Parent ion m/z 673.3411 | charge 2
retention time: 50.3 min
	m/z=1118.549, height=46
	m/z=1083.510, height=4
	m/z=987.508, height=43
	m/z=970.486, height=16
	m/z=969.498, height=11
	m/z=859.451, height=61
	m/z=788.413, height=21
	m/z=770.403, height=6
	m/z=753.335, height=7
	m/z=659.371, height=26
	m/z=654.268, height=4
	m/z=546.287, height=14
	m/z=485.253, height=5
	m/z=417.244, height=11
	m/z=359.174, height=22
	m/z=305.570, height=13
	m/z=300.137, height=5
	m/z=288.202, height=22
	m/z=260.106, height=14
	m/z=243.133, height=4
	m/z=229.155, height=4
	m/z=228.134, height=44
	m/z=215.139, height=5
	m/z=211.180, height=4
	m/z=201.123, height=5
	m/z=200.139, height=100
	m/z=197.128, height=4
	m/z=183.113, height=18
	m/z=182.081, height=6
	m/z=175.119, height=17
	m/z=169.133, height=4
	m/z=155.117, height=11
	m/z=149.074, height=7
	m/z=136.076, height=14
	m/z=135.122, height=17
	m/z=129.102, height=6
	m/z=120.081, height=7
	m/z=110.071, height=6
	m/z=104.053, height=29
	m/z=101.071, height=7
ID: NLMQAEIEELR
Probability: 99%
Lower-ranked matches: none found
Molecular formula: C56H96N16O20S; Mass error: -2.3 ppm; Backbone bonds with an ion: 9 of 10; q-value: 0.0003; Organism: Mus musculus; Neutral mass: 1344.668 Da; Residues whose order the peaks leave open: N1-L2
Labelled peaks: 101.07 -> imm(Q), 104.05 -> imm(M), 175.12 -> y1, 200.14 -> a2, 215.14 -> EI-CO internal, 228.13 -> b2, 243.13 -> EI internal, 260.11 -> MQ internal, 288.20 -> y2, 359.17 -> b3, 417.24 -> y3, 485.25 -> y8-H2O++, 546.29 -> y4, 659.37 -> y5, 770.40 -> y6-H2O, 788.41 -> y6, 859.45 -> y7, 969.50 -> y8-H2O, 970.49 -> y8-NH3, 987.51 -> y8, 1118.55 -> y9

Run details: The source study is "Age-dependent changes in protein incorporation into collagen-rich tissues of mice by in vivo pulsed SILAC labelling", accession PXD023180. The sample comes from Mus musculus. Recorded for this sample: treatment: pulsed SILAC heavy lysine diet. Digested with trypsin. The experiment used HCD for fragmentation.